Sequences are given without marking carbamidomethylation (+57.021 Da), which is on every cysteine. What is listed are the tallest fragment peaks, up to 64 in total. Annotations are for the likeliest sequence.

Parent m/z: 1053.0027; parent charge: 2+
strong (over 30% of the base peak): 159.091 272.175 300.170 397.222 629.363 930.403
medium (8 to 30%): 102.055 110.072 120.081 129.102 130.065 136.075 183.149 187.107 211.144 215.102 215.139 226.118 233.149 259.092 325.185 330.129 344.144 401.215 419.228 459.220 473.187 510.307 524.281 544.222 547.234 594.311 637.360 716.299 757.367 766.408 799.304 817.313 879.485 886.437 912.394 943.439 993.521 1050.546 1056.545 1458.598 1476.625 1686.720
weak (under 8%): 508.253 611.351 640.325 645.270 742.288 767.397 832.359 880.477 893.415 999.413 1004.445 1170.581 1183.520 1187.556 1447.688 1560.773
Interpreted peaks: y2 +LT (233.149), y3 +W (419.228), y5 +PI (629.363), b2 +DV (215.102), b3 +E (344.144), b4 +E (473.187), b5 +A (544.222), b6 +T (645.270), b8 +DG (817.313), b9 +L (930.403), b14 (1476.625), y1-H2O (102.055), y2-H2O (215.139), y3-H2O (401.215), y5-H2O (611.351), b7-H2O (742.288), b8-H2O (799.304), b9-H2O (912.394), a2 (187.107), int(PI-CO) (183.149), int(PI) (211.144), int(EE) (259.092), int(IW-CO) (272.175), int(IW) (300.170), int(EEA) (330.129), int(PIW) (397.222), int(PIWL) (510.307), Imm-W (159.091)
First choice: DVEEATDGLSTTQEPIWLT (confidence 0.99)
Mods: none
Monoisotopic mass: 2103.9848 Da
Mass error: +2.9 ppm
Explained intensity: 63%
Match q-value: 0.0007
Measured neutral mass: 2103.991 Da

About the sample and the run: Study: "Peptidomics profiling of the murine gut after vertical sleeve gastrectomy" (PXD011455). The sample under study is from Mus musculus. Sample conditions: extract: 80% acetonitrile supernatant, HLB solid phase extraction, reduced and alkylated peptides. Was there a digestion step? No, the peptides were measured without protease treatment. MS instrument: Q Exactive.